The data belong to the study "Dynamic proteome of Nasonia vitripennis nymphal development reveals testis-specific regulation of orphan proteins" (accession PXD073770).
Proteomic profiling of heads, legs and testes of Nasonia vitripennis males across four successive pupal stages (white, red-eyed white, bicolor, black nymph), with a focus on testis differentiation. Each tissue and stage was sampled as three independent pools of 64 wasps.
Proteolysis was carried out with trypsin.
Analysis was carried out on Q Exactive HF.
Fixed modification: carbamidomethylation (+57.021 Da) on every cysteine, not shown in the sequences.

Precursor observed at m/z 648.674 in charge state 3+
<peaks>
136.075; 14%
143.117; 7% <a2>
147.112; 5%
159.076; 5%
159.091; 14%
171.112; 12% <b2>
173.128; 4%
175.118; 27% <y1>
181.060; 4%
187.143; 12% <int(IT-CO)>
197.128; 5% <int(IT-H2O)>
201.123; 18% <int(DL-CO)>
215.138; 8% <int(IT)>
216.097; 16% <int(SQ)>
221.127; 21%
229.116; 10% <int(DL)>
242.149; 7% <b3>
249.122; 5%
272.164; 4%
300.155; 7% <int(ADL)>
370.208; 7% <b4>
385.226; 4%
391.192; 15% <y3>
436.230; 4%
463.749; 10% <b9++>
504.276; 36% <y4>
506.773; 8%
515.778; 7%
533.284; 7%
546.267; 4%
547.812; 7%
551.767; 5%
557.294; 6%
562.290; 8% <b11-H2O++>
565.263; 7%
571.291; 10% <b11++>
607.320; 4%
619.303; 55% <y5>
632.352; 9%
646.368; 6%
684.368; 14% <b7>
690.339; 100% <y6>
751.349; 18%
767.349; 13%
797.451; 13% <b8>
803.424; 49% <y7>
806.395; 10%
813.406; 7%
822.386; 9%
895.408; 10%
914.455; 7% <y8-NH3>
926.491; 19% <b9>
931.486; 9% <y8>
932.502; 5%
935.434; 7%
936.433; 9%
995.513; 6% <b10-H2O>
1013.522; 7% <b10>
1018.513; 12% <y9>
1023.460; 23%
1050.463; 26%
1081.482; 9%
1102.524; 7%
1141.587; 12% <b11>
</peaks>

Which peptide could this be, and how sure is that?
LGAQKADLESQLADITDR
Probability: 99%
Alternative assignments: none found

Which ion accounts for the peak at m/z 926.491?
That peak, m/z 926.491, is b9: the first 9 residues (LGAQKADLE), charge 1+.

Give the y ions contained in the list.
y1, y3, y4, y5, y6, y7, y8 and y9.